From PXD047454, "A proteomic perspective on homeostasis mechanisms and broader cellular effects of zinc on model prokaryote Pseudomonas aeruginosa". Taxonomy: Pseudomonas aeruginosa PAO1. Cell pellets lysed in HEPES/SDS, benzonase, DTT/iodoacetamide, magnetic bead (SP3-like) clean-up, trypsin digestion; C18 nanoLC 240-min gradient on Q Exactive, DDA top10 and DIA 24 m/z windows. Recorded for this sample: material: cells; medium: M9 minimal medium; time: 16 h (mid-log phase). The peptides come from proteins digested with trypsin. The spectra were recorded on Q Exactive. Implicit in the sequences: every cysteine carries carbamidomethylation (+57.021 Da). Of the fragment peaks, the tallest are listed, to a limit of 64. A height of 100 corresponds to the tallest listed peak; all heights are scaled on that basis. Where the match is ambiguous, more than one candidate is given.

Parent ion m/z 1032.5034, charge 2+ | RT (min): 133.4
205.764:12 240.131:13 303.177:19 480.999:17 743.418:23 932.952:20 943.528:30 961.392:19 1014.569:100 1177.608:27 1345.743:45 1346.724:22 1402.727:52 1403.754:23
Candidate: SLSSGDDGPAYASLAQQIGAR
Reliability: 90%
Modifications: none; Formula: C86H138N26O33; Precursor mass error: +0.1 ppm; Matched intensity: 64%; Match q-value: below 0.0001; Organism: Pseudomonas aeruginosa; Neutral mass: 2062.992 Da; Stretches of unproven order: S1-D7, P9-Y11, S13-L14, A15-I18, G19-R21
Interpreted peaks: y3+ = 303.177, y7+ = 743.418, y9+ = 943.528, y10+ = 1014.569, y13+ = 1345.743, y14+ = 1402.727